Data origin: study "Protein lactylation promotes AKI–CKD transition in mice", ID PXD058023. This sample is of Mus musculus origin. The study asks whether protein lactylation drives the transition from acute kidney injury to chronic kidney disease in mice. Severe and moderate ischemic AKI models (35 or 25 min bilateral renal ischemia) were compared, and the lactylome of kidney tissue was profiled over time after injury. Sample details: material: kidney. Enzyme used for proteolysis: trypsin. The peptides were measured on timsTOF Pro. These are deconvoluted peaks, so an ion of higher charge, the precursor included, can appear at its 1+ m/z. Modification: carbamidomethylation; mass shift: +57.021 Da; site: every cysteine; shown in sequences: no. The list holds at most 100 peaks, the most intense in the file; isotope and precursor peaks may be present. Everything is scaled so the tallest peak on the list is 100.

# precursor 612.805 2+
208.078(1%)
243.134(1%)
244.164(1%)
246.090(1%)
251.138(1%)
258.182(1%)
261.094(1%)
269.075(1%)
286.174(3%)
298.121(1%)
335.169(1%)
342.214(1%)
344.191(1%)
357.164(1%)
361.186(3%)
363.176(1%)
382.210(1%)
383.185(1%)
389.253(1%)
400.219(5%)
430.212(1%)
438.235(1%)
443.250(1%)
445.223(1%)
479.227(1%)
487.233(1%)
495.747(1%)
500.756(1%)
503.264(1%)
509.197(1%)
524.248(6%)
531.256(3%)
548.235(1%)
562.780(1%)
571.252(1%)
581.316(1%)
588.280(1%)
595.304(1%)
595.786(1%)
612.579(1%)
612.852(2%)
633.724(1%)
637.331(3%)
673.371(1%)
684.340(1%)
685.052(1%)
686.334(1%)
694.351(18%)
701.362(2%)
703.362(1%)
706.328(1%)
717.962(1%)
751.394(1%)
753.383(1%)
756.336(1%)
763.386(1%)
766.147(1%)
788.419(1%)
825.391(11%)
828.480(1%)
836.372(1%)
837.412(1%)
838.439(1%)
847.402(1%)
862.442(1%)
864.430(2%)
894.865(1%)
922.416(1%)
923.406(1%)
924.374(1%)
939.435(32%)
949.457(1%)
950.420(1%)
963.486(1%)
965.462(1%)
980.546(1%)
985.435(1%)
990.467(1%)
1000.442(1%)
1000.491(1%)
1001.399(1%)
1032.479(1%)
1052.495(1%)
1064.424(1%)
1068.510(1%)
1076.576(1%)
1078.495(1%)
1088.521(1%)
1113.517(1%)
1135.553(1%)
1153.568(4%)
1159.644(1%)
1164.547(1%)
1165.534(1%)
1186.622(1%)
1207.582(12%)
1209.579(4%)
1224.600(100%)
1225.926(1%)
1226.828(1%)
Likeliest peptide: AK(+86.04)NMGLYGER
Est. probability: 0.90
Mods: hydroxyisobutyrylation on K2 | Molecular formula: C52H85N15O17S | Calculated mass: 1223.5969 Da | Intensity explained: 78% | Backbone bonds with an ion: 7 of 9 | Protein match: Aspartate aminotransferase, mitochondrial (Got2, P05202) | Species: Mus musculus | Measured neutral mass: 1223.595 Da | Peptide ends: one end was not made by the enzyme
Explained peaks: 246.090: NM internal, 258.182: a2, 286.174: b2, 361.186: y3, 382.210: b3-H2O, 400.219: b3, 503.264: a4, 524.248: y4, 531.256: b4, 571.252: b5-NH3, 588.280: b5, 637.331: y5, 673.371: a6, 684.340: b6-NH3, 694.351: y6, 701.362: b6, 825.391: y7, 847.402: b7-NH3, 864.430: b7, 922.416: y8-NH3, 939.435: y8, 1032.479: b9-H2O, 1135.553: y9-H2O, 1153.568: y9, 1224.600: parent